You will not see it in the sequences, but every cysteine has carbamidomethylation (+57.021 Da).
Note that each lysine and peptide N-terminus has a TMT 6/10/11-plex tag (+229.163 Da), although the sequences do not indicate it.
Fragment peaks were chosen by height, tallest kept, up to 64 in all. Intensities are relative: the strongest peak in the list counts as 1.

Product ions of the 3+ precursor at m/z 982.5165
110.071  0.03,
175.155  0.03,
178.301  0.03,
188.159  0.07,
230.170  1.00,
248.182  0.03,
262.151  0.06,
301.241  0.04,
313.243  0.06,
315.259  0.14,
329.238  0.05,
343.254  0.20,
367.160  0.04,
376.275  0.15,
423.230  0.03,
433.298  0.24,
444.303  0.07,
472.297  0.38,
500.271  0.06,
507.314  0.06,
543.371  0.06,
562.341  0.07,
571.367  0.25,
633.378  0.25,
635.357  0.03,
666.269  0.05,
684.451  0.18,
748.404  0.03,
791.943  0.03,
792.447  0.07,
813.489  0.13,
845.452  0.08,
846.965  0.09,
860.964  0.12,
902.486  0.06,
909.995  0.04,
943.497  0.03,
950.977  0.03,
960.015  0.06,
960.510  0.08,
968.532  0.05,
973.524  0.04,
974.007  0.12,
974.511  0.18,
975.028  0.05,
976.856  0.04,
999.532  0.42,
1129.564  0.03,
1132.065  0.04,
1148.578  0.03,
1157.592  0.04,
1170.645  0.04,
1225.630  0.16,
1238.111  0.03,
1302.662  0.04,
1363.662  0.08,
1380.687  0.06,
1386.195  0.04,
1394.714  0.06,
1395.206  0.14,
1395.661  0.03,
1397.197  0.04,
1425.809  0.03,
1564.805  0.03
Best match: LEVLECSSSEKPEPGPDAEGK
P(correct): 99%
Other possibilities: -
Modified residues: only the fixed ones; Formula: C118[13C]12H212N27[15N]3O44S; Calculated monoisotopic mass: 2944.5308 Da; Share of listed intensity explained: 73%; Bonds covered: 17 of 20; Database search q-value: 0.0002; Taxon: Mus musculus; Measured neutral mass: 2944.528 Da; Residues whose order the peaks leave open: S8-E10, P12-E13
Ion assignments: cleaved tag 230.170; y(8) 999.532; b(2) 472.297; y(4) 633.378; b(3) 571.367; y(2) 433.298; b(1) 343.254; b(4) 684.451; b(13)^2 iso1 974.511; y(10) 1225.630; y(1) 376.275; a(1) 315.259; b(5) 813.489; b(13)^2 974.007; b(11)^2 860.964; y(6) 845.452; b(10) 1363.662; y(3) 562.341; a(2) 444.303; a(3) 543.371; y(8)^2 500.271; y(7) 902.486; int(PGPD) 367.160; b(6) 973.524; y(14)^2 943.497; y(11)^2 791.943; b(17)-17^2 1148.578; y(5) 748.404; y(6)^2 423.230

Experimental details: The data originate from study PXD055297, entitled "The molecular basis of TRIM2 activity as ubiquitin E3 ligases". The study covers Homo sapiens and Mus musculus. Cleavage enzyme: trypsin. Precursors were fragmented using HCD.